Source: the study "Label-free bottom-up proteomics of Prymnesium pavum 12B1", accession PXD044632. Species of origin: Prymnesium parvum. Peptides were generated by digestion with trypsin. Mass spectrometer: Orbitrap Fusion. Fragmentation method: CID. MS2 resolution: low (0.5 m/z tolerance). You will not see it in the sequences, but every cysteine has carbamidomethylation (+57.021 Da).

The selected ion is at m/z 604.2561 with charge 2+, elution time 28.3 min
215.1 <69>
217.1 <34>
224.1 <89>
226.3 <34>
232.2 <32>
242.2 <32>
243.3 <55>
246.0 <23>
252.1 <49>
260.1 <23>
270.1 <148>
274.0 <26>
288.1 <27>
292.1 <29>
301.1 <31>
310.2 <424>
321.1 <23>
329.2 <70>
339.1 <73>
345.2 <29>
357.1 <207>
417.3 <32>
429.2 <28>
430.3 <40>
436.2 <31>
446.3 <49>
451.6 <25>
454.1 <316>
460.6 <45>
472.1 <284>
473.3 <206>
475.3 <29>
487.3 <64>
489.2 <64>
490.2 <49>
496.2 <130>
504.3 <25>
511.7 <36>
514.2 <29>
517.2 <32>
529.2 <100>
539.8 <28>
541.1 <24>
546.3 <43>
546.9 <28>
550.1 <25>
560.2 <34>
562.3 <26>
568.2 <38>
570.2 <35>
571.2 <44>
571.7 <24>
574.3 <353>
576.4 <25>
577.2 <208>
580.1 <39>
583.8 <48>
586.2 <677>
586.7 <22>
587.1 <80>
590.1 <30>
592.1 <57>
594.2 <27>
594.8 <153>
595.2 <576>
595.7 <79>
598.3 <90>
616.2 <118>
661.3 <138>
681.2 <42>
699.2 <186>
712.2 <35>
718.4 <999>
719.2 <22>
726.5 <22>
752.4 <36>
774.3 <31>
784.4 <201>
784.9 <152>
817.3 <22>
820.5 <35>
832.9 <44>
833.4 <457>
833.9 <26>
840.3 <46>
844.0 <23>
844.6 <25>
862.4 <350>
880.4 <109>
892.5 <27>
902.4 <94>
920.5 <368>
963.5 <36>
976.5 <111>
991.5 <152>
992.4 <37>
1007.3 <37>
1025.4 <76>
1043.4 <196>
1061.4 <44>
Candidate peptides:
- ESASDGSTYYK [99%]
Modified residues: none; Elemental formula: C51H74N12O22; Theoretical neutral mass: 1206.5041 Da; Matched intensity: 51%; Source protein: Dimethylaniline monooxygenase (AB1Y20_015037, A0AB34JVX5); Position in protein: 126-136; Species: Prymnesium parvum; Measured neutral mass: 1206.498 Da; Order not fixed by the main ion series: E1-S2
Fragment annotation: y(2) at 310.2; y(3) at 473.3; y(4) at 574.3; y(5) at 661.3; y(6) at 718.4; y(7) at 833.4; y(8) at 920.5; y(9) at 991.5; y(9) 2+ at 496.2; b(2) at 217.1; b(3) at 288.1; b(10) at 1061.4; y(8)-H2O at 902.4; b(3)-H2O at 270.1; b(4)-H2O at 357.1; b(5)-H2O at 472.1; b(6)-H2O at 529.2; b(7)-H2O at 616.2; b(9)-H2O at 880.4; b(10)-H2O at 1043.4; a(3) at 260.1; prec-H2O 2+ at 595.2; y(6) 13C at 719.2; y(9) 13C at 992.4